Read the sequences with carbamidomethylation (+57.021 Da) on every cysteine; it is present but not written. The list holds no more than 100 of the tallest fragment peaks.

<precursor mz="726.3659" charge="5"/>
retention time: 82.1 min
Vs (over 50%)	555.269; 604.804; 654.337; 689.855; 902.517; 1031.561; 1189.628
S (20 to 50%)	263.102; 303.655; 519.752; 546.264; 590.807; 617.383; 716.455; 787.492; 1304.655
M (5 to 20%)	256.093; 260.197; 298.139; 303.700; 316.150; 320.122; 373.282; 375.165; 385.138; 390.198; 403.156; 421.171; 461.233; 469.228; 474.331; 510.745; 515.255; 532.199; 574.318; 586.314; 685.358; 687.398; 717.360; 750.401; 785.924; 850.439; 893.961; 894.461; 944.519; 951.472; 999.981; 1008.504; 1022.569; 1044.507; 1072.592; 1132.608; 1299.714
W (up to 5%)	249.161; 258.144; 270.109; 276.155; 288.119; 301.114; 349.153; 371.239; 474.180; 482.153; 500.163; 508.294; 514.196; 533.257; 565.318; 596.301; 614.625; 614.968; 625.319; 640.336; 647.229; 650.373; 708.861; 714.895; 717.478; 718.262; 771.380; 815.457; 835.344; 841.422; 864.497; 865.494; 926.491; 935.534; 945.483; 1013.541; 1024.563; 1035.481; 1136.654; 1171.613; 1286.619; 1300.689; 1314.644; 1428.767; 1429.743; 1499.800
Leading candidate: RATADVAHDTAVVAYANDSEAAENLKEQLLANEK, probability 99%
Elemental formula: C153H247N45O57 | Calculated monoisotopic mass: 3626.7812 Da | Error: +3.3 ppm | From protein: DegV family protein (IGS65_008460, A0AAX1K1S5) | Protein's organism: Streptococcus mutans | Measured neutral mass: 3626.793 Da | Residues the ladder does not order: R1-D5, V6-A7, H8-D9, N24-L25, E33-K34
Ion assignments: 604.804 b12++, 555.269 b11++, 689.855 b14++, 654.337 b13++, 546.264 b11-H2O++, 519.752 b10++, 894.461 y16++ isotope, 785.924 y14++, 944.519 y8, 461.233 y4, 893.961 y16++, 1008.504 y18++, 685.358 b7, 951.472 y17++, 1072.592 y9, 574.318 y5, 750.401 y13++, 390.198 y3, 469.228 b9++, 850.439 y15++, 510.745 b10-H2O++, 687.398 y6, 515.255 b5, 999.981 y18-NH3++, 1299.714 y11, 815.457 y7, 771.380 b15++, 270.109 internal-TAD-H2O, 1499.800 y13, 714.895 y12++, 1428.767 y12, 926.491 y8-H2O, 301.114 internal-AND, 288.119 internal-TAD, 650.373 y11++, 276.155 y2, 258.144 y2-H2O, 614.625 b18+++, 596.301 y16+++

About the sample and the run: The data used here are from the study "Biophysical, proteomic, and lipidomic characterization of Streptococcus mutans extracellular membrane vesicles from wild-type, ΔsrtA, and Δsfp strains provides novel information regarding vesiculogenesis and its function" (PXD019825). Organism(s): Streptococcus mutans serotype C. Conditions of this sample: material: cytoplasmic membrane; medium: Terleckyj defined medium; genotype: wild type. Protease for the digest: trypsin. Recorded on Q Exactive HF.